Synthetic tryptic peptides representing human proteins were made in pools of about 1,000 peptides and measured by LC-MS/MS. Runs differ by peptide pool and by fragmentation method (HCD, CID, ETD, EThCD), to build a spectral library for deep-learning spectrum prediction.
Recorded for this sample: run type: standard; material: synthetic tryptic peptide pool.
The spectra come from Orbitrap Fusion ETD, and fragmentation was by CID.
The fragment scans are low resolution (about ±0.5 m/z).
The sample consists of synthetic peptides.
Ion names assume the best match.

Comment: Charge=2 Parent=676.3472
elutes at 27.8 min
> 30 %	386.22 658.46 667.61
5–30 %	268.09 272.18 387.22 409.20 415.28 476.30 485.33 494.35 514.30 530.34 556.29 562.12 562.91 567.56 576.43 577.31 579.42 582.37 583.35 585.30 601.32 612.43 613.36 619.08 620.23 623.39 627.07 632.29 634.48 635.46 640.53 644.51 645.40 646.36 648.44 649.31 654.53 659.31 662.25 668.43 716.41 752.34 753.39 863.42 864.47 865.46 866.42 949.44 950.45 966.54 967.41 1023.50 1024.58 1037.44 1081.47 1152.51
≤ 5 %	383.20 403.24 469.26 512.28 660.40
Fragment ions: 386.22 -> b4, 387.22 -> b4 isotope, 469.26 -> b5-H2O, 476.30 -> y4-H2O, 494.35 -> y4, 512.28 -> y9++, 576.43 -> y10++, 582.37 -> b6-H2O, 583.35 -> b6-NH3, 623.39 -> y5, 667.61 -> parent-H2O++, 752.34 -> y6, 753.39 -> y6 isotope, 865.46 -> y7, 866.42 -> y7 isotope, 949.44 -> y8-NH3, 966.54 -> y8, 1023.50 -> y9, 1024.58 -> y9 isotope
Leading candidate: ISQGTIEESM[+15.9949]LK
Probability: 0.99
Elemental formula: C56H98N14O22S
Error: +7.2 ppm
Share of listed intensity explained: 39%
Cleavages seen: 7 of 11
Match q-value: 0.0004